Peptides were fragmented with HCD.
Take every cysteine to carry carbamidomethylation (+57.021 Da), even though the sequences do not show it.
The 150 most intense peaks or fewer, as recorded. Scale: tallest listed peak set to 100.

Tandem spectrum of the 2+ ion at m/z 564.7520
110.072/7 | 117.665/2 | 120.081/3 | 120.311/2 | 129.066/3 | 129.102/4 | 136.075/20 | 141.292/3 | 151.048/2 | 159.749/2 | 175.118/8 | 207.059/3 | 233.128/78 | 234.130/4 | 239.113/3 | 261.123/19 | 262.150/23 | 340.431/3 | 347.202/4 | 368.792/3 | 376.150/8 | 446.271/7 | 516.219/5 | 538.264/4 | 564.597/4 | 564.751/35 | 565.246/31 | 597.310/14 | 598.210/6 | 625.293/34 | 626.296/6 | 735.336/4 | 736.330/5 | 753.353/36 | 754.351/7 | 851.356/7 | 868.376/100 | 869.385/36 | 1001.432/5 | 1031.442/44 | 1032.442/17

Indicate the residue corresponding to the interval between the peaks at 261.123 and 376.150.
They sit 115.027 apart, and that matches aspartate (D) (residue mass 115.027).

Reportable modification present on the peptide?
No, there is none to report.

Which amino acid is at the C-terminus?
R = arginine.

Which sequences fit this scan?
PYDQSFESR (near certain, 99%)

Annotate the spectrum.
mz,ion
175.118,y1
262.150,y2
538.264,y4
625.293,y5
753.353,y6
868.376,y7
1031.442,y8
516.219,y8++
261.123,b2
376.150,b3
735.336,y6-H2O
736.330,y6-NH3
851.356,y7-NH3
233.128,a2
564.751,parent++
120.081,F immonium
136.075,Y immonium
234.130,a2 13C
626.296,y5 13C
754.351,y6 13C
869.385,y7 13C
1032.442,y8 13C

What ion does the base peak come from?
m/z 868.376 corresponds to y7, i.e. the last 7 residues (DQSFESR), charge 1+.

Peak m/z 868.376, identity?
For m/z 868.376, the assignment is y7: the last 7 residues (DQSFESR), charge 1+.

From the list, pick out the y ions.
y1, y2, y4, y5, y6, y7 and y8.